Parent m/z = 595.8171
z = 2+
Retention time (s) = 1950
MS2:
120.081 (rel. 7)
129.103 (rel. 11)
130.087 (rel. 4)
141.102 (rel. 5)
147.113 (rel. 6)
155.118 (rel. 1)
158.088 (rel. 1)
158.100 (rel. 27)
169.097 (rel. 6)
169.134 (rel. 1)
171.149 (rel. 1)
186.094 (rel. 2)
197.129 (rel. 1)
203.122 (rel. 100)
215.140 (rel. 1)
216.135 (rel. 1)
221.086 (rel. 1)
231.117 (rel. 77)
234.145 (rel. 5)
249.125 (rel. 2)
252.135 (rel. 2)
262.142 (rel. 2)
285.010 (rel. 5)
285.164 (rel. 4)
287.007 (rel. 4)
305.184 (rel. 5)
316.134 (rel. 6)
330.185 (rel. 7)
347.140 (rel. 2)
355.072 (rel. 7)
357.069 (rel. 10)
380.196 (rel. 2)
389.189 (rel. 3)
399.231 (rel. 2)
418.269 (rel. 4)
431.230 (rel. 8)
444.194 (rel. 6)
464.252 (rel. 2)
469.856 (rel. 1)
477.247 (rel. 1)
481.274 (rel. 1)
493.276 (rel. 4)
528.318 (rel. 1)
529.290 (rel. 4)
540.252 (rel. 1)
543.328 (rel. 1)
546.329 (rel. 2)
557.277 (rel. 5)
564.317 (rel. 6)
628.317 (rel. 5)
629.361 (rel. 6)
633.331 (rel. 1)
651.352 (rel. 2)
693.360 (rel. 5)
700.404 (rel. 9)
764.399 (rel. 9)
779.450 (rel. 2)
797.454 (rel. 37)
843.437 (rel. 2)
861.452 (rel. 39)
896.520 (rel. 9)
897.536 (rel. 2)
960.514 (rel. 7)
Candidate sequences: {"MVVPAM[Oxidation]QLASK": "99%"}
Molecular formula: C51H91N13O15S2; Monoisotopic mass: 1189.6199 Da; Mass error: -0.2 ppm; Matched intensity: 78%; Organism: Homo sapiens; Observed mass: 1189.620 Da
Fragment ions: 129.103 is y1-H2O+, 130.087 is y1-NH3+, 141.102 is int PA-CO, 147.113 is y1+, 169.097 is int PA, 169.134 is int VP-CO, 197.129 is int VP, 203.122 is a2+, 216.135 is y2-H2O+, 231.117 is b2+, 234.145 is y2+, 305.184 is y3+, 316.134 is int PAM[Oxidation], 330.185 is b3+, 347.140 is int AM[Oxidation]Q, 389.189 is int M[Oxidation]QL, 399.231 is y8-CH4SO++, 418.269 is y4+, 431.230 is y8++, 444.194 is int PAM[Oxidation]Q, 528.318 is y5-H2O+, 546.329 is y5+, 557.277 is int PAM[Oxidation]QL, 628.317 is int PAM[Oxidation]QLA, 629.361 is y6-CH4SO+, 693.360 is y6+, 700.404 is y7-CH4SO+, 764.399 is y7+, 797.454 is y8-CH4SO+, 843.437 is y8-H2O+, 861.452 is y8+, 896.520 is y9-CH4SO+, 960.514 is y9+

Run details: Origin (species): Homo sapiens. Which fragmentation method? HCD.